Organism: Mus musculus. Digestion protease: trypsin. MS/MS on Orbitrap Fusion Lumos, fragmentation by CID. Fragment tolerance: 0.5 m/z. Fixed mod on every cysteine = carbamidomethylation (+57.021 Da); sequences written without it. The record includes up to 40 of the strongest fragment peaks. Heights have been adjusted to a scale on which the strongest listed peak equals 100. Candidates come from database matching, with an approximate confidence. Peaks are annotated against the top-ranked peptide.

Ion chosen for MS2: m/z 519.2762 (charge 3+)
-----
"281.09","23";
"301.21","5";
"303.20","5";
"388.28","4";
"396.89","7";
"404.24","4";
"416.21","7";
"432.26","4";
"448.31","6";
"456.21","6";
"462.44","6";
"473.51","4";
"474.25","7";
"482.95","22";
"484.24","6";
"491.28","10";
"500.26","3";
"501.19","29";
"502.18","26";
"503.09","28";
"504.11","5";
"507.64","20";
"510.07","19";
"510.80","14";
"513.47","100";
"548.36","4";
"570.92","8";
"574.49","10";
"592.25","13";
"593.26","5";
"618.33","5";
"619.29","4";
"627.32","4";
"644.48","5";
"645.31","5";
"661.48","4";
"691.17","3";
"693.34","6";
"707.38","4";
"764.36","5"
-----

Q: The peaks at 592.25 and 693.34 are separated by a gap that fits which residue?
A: Delta = 101.09; match: threonine (T) (residue mass 101.05).

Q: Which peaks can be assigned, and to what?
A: 303.20 -> y2 +QR, 416.21 -> y3 +L, 645.31 -> y5 +QT, 432.26 -> y7^2 +AF, 482.95 -> y8^2 +T, 592.25 -> b5, 693.34 -> b6 +T, 764.36 -> b7 +A, 456.21 -> b8^2 +F, 500.26 -> y4-NH3, 513.47 -> prec-H2O^3, 593.26 -> b5 isotope

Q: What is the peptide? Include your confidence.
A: YSELVTAFQTLQR
Probability correct: 99%

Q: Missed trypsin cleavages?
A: Zero missed sites.

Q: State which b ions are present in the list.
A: b5, b6, b7 and b8.